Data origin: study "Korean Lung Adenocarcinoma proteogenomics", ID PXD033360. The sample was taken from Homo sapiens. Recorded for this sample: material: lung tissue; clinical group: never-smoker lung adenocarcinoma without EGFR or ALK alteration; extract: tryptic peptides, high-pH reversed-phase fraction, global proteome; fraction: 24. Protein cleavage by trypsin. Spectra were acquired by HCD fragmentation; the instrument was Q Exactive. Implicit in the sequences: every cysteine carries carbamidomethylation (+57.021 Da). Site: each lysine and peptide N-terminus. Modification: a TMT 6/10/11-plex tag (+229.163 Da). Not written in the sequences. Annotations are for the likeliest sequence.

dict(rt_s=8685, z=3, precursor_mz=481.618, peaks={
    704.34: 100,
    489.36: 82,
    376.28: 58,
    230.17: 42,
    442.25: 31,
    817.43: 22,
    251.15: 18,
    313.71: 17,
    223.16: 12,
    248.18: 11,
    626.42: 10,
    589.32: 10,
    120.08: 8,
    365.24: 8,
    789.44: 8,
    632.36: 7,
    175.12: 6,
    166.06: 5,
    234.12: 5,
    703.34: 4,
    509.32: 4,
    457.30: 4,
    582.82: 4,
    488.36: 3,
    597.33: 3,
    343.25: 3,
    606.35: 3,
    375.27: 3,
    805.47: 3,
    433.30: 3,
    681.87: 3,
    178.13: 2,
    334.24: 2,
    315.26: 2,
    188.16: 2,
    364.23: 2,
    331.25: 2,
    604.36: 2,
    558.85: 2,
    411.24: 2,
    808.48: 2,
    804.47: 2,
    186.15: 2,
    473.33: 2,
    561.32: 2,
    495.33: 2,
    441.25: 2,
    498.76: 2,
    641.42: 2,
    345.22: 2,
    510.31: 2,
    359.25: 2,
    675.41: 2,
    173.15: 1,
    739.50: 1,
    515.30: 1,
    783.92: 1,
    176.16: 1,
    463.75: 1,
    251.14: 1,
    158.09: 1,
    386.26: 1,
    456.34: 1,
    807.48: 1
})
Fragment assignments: b4 (704.34), y2 (489.36), y1 (376.28), tag ion (230.17), b2 (442.25), b5 (817.43), int. LH (251.15), y3^2 (313.71), int. LH-28 (223.16), y3 (626.42), b3 (589.32), Imm-F (120.08), a5 (789.44), int. LHL (364.23), a3 (561.32), y1-17 (359.25), y4 (739.50)
Candidate sequences:
* PDFDLHLK (almost certain)
PTMs: only the fixed ones; Molecular formula: C62[13C]8H109N13[15N]2O17; Theoretical neutral mass: 1441.8335 Da; Matched intensity: 76%; Bond coverage: 6 of 7; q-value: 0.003; Source protein: Neuroblast differentiation-associated protein AHNAK (AHNAK, Q09666); Taxon: Homo sapiens; Cleavage: one end was not made by the enzyme; Stretches of unproven order: P1-D2